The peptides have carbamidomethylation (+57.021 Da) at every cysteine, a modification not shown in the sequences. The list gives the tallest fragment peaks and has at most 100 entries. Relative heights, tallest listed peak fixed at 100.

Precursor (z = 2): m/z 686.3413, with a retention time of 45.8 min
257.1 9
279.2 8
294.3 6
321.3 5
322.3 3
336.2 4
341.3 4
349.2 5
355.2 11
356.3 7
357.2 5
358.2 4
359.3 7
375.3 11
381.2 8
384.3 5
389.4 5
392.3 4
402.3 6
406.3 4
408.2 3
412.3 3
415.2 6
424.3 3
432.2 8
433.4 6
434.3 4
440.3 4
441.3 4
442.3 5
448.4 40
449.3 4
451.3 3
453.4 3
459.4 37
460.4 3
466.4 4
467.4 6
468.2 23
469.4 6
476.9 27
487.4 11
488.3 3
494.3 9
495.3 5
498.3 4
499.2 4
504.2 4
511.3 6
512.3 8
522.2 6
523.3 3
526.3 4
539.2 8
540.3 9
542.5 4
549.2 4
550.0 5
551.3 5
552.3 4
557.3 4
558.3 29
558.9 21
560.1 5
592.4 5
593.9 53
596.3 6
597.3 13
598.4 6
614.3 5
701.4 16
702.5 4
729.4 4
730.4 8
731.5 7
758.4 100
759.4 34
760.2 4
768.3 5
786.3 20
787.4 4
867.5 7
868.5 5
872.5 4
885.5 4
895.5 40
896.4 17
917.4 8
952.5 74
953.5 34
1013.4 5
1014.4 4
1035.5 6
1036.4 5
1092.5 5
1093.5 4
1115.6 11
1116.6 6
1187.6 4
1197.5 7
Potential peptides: {"ANAYGHGDVQLAR": "near certain, 99%"}
Molecular formula: C58H90N20O19
Precursor error: -0.8 ppm
Matched intensity: 61%
Neutral mass: 1370.668 Da
Assigned peaks:
y7	758.4
y9	952.5
y11(2+)	593.9
y8(2+)	448.4
y8	895.5
b5-18	459.4
y7 M+1	759.4
y9 M+1	953.5
y10(2+)	558.3
y9(2+)	476.9
b8	786.3
y8 M+1	896.4
y6	701.4
b6-17	597.3
y4	487.4
y10	1115.6
b3	257.1
b12	1197.5
y3	359.3
y10 M+1	1116.6
b6-18	596.3
b6-17 M+1	598.4
b6	614.3
b8-18	768.3
b10	1013.4
b9	885.5
b8 M+1	787.4
y6 M+1	702.5
b5-18 M+1	460.4
y4 M+1	488.3

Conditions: Recorded for this sample: organism: Bdellovibrio bacteriovorus; material: cells; extract: sucrose gradient top fraction (soluble cytosolic proteins); method: LTQ Orbitrap Velos, CID, 120 min stepped gradient. Protein digestion was performed with trypsin. Fragmentation = CID. The fragment scans are low resolution (about ±0.5 m/z).